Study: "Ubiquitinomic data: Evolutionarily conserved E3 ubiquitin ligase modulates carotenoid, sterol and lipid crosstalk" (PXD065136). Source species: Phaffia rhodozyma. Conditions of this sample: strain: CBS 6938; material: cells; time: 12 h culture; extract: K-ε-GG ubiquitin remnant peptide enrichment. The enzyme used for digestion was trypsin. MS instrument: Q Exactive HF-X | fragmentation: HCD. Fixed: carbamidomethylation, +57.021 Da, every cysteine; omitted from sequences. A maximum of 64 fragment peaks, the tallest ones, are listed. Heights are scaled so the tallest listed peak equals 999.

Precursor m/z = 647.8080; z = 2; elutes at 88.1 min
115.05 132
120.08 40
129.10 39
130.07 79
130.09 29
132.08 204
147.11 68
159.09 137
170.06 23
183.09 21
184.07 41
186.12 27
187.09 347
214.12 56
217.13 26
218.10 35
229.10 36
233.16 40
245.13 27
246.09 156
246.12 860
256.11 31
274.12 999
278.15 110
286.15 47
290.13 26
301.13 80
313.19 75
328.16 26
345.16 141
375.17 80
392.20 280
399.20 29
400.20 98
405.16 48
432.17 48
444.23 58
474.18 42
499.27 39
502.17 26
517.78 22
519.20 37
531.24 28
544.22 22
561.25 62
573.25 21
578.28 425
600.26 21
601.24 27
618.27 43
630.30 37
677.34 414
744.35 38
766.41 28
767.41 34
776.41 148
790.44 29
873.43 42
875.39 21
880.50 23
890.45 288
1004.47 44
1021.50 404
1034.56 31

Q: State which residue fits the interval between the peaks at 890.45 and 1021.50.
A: The interval measures 131.05 and matches methionine (M), residue mass 131.04.

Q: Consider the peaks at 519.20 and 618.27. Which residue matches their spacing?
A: Observed difference: 99.07. Matching residue: valine (V). Residue mass: 99.07.

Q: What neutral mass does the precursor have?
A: With 1.00728 as the proton mass, (m/z − 1.00728) × 2 = 1293.601 Da.

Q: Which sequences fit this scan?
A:
1. SWMNVVWNMK (0.99)

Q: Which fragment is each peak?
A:
  274.12 b2
  246.12 a2
  578.28 y4
  677.34 y5
  1021.50 y8
  890.45 y7
  392.20 y3
  246.09 int(MN)
  776.41 y6
  345.16 int(MNV)
  159.09 W immonium
  278.15 y2
  400.20 int(VWN)
  375.17 y3-NH3
  301.13 int(WN)
  313.19 int(NVV)
  147.11 y1
  561.25 y4-NH3
  444.23 int(MNVV)
  214.12 int(NV)
  405.16 b3
  432.17 int(WMN)
  286.15 int(VW)
  1004.47 y8-NH3
  618.27 b5
  873.43 y7-NH3
  129.10 y1-H2O
  499.27 int(NVVW)
  519.20 b4
  218.10 int(MN-CO)
  256.11 b2-H2O
  130.09 y1-NH3
  531.24 int(WMNV)
  601.24 b5-NH3
  186.12 int(NV-CO)
  502.17 b4-NH3
  600.26 b5-H2O

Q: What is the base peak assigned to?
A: m/z 274.12, ion b2, the first 2 residues (SW), charge 1+.